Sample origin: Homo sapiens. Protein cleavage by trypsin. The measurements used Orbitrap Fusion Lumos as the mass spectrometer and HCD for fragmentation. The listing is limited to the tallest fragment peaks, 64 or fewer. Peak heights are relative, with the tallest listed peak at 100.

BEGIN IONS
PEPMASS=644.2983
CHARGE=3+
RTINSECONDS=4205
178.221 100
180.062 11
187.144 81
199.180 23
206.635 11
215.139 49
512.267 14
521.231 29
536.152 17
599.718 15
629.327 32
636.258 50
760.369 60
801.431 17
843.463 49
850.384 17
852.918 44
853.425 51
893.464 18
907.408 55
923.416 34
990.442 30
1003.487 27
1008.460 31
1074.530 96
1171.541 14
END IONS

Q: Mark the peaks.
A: y3 +C[+57.0215]WR (521.231) | y4 +D (636.258) | y6 +TL (850.384) | y7 +G (907.408) | y8 +T (1008.460) | b5 (629.327) | b6 +M (760.369) | y8-H2O (990.442)

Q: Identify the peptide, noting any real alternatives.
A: K[+114.0429]GTDIMYTGTLDC[+57.0215]WR, firm, 99%

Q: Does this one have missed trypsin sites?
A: The peptide contains none.

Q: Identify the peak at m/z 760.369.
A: m/z 760.369 represents b6, namely the first 6 residues (KGTDIM), charge 1+.